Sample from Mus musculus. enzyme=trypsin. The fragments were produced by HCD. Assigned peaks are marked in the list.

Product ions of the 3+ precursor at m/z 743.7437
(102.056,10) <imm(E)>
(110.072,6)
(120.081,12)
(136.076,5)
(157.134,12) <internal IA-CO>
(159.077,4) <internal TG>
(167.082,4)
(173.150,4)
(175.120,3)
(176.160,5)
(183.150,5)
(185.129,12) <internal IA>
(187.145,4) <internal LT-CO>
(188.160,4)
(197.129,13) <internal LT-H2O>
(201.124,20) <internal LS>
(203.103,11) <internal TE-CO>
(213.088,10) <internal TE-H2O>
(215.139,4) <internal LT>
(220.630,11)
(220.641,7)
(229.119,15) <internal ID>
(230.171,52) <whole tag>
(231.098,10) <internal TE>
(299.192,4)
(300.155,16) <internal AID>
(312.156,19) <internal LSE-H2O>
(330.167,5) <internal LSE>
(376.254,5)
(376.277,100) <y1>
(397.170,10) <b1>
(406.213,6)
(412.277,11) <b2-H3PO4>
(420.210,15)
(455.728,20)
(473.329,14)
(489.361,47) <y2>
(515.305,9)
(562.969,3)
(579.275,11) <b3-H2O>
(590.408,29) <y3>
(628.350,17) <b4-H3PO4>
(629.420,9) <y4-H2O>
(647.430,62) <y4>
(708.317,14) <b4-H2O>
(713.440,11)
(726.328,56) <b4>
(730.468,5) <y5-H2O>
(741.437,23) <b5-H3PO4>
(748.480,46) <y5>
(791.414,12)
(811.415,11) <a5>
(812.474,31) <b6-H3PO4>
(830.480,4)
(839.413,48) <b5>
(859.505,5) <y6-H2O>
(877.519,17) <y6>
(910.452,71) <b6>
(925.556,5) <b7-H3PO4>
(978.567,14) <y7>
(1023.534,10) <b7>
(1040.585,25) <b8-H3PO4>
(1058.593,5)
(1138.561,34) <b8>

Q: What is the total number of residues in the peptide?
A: Peptide length = 16 residues.

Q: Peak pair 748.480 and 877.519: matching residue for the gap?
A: The spacing of 129.039 matches glutamate (E), whose residue mass is 129.043.

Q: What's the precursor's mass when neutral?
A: It comes to 2228.209 Da, via (m/z − 1.00728) × 3.

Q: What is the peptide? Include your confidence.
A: (+229.16)-S(+79.97)LSEIAIDLTETGTLK(+229.16) 99%

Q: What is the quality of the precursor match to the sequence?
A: The expected m/z is 743.7392, making the error +6.0 ppm.

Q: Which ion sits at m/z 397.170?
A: Peak m/z 397.170 -> b1: the first residue (S), charge 1+.

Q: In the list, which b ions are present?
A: b1, b4, b5, b6, b7 and b8.